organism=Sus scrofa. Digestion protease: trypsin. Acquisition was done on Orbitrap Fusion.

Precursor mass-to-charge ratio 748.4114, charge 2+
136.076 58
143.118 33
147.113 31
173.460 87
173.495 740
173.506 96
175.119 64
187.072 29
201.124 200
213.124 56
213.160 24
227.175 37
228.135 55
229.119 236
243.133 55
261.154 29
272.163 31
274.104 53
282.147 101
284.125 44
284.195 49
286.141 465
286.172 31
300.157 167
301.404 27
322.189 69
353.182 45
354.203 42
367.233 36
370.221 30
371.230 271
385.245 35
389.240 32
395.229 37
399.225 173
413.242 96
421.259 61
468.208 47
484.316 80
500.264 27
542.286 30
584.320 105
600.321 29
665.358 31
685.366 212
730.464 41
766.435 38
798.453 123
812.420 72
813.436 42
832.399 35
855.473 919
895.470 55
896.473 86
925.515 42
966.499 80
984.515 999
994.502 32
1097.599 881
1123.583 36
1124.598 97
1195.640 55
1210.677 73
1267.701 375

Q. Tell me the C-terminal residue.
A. Arginine (R)

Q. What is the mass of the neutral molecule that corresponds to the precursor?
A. Take the m/z, subtract 1.00728, multiply what remains by 2, and you get 1494.808 Da.

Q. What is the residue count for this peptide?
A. 13 residues long.

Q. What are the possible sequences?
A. VEGLLEGLTYVFR, secure, 99%

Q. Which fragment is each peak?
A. 136.076 imm Y, 175.119 y_1, 187.072 internal-EG, 201.124 a_2, 227.175 internal-LL, 229.119 b_2, 243.133 internal-LE, 272.163 internal-GLT, 282.147 internal-EGL-18, 284.195 internal-GLL, 286.141 b_3, 300.157 internal-EGL, 322.189 y_2, 371.230 a_4, 399.225 b_4, 413.242 internal-EGLL, 421.259 y_3, 584.320 y_4, 685.366 y_5, 798.453 y_6, 855.473 y_7, 966.499 y_8-18, 984.515 y_8, 1097.599 y_9, 1210.677 y_10, 1267.701 y_11